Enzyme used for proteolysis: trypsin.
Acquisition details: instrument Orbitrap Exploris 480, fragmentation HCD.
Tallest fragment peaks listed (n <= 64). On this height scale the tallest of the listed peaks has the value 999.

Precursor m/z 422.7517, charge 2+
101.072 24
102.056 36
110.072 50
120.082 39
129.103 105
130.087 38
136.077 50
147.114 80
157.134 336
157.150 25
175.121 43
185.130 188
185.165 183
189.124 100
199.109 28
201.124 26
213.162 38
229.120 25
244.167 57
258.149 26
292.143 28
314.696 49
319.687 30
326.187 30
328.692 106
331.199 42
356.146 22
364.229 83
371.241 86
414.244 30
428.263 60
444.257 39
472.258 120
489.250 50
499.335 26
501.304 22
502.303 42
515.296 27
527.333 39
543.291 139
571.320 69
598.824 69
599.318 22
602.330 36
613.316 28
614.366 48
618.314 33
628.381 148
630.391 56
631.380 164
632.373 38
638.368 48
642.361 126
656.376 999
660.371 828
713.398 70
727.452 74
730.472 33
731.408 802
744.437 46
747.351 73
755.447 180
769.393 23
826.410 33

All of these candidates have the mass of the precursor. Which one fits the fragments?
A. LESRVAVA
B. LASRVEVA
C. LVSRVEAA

Chosen: B (LASRVEVA).

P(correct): 0.99
Assignments:
ion	m/z
b6	656.376
y6	660.371
y7	731.408
a2	157.134
b2	185.130
b7	755.447
a6	628.381
y6-18	642.361
b6^2	328.692
y2	189.124
a7	727.452
y7-18	713.398
b4	428.263
a3	244.167
b6-18	638.368
b5	527.333
immonium E	102.056
b6-18^2	319.687
internal VE-28	201.124
a5	499.335
internal VE	229.120